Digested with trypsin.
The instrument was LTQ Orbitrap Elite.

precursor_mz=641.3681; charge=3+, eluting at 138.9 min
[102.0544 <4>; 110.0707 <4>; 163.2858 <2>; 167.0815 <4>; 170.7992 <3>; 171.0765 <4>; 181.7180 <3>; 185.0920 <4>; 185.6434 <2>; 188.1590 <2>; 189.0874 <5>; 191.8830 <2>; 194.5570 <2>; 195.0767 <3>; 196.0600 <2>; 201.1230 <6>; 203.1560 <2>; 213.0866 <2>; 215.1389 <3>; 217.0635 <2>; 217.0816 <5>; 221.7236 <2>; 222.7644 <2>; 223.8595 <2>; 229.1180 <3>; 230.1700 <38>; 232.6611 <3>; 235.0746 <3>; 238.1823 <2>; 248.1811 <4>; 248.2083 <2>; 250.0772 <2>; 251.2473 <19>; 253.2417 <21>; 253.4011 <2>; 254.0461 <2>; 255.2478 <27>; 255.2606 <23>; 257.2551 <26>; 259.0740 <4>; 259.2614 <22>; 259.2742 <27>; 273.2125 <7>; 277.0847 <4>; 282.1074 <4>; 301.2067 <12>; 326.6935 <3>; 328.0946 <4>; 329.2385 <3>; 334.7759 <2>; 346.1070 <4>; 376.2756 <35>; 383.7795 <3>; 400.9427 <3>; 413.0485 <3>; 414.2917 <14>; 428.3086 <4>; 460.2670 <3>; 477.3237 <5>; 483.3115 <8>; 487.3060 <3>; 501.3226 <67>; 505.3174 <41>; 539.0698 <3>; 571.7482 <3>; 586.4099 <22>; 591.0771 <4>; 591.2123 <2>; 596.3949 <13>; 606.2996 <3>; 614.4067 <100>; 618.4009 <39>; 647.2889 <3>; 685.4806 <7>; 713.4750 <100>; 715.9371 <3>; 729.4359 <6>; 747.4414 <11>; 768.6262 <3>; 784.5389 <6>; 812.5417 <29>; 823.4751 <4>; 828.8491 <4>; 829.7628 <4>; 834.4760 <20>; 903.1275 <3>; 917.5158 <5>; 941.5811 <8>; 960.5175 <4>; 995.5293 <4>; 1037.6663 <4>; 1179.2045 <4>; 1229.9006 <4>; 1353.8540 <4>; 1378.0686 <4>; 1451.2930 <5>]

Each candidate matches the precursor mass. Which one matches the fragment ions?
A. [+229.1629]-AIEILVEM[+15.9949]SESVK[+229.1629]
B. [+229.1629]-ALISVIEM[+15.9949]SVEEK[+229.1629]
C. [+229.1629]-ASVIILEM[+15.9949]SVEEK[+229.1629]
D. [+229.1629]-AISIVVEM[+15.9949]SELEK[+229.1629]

Answer: D, [+229.1629]-AISIVVEM[+15.9949]SELEK[+229.1629]. How many b and y ions does each candidate match? 3 for A, 6 for B, 5 for C and 12 for D.

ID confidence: high, 99%
Annotation: 102.0544: immonium E, 189.0874: internal SE-CO, 201.1230: internal IS, 217.0635: internal M[+15.9949]S-H2O, 217.0816: internal SE, 229.1180: internal VE, 230.1700: intact tag, 235.0746: internal M[+15.9949]S, 259.0740: internal EM[+15.9949]-H2O, 273.2125: a1, 277.0847: internal EM[+15.9949], 301.2067: b1, 376.2756: y1, 414.2917: b2, 483.3115: b3-H2O, 487.3060: y2-H2O, 501.3226: b3, 505.3174: y2, 586.4099: a4, 596.3949: b4-H2O, 614.4067: b4, 618.4009: y3, 685.4806: a5, 713.4750: b5, 729.4359: y4-H2O, 747.4414: y4, 812.5417: b6, 834.4760: y5, 917.5158: y6-CH4SO, 941.5811: b7